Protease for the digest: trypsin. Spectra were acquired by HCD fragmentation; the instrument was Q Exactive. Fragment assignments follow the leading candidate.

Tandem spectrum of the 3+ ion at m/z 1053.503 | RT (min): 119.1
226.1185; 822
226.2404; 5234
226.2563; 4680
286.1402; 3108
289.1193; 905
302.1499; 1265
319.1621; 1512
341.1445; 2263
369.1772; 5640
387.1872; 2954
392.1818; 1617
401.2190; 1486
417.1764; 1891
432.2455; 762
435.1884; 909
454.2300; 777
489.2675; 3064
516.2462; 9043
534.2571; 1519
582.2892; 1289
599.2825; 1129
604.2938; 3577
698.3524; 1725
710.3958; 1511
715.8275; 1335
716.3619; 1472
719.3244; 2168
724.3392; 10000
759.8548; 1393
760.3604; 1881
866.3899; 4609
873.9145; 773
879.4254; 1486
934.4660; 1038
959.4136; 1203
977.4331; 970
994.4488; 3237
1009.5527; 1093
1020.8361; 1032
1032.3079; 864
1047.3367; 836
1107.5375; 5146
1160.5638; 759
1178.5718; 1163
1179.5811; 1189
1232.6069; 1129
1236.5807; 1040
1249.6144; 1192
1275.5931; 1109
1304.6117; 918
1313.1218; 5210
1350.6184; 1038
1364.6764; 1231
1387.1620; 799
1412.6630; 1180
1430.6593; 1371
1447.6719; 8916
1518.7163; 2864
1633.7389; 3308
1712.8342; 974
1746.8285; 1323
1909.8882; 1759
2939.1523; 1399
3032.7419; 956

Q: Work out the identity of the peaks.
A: 319.16 y3+; 432.25 y4+; 489.27 y5+; 604.29 y6+; 719.32 y7+; 866.39 y8+; 994.45 y9+; 1107.54 y10+; 1236.58 y11+; 1350.62 y12+; 1447.67 y13+; 724.34 y13++; 1518.72 y14+; 759.85 y14++; 1633.74 y15+; 1746.83 y16+; 873.91 y16++; 1909.89 y17+; 1313.12 y24++; 286.14 b3+; 387.19 b4+; 534.26 b5+; 934.47 b9+; 1249.61 b12+; 1412.66 b13+; 715.83 y13-NH3++; 1304.61 y24-NH3++; 369.18 b4-H2O+; 516.25 b5-H2O+; 302.15 FPG internal; 341.14 PNE internal; 392.18 YLD internal; 401.22 PGFV internal; 454.23 PNEL internal; 582.29 PNELQ internal; 760.36 y14++ isotope

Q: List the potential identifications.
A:
  DAVTFPGFVDTVYLDAPNELQFDN[Deamidated]GLGDK [99%]

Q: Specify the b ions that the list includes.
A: b3, b4, b5, b9, b12 and b13.

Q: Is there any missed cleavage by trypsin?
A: Zero.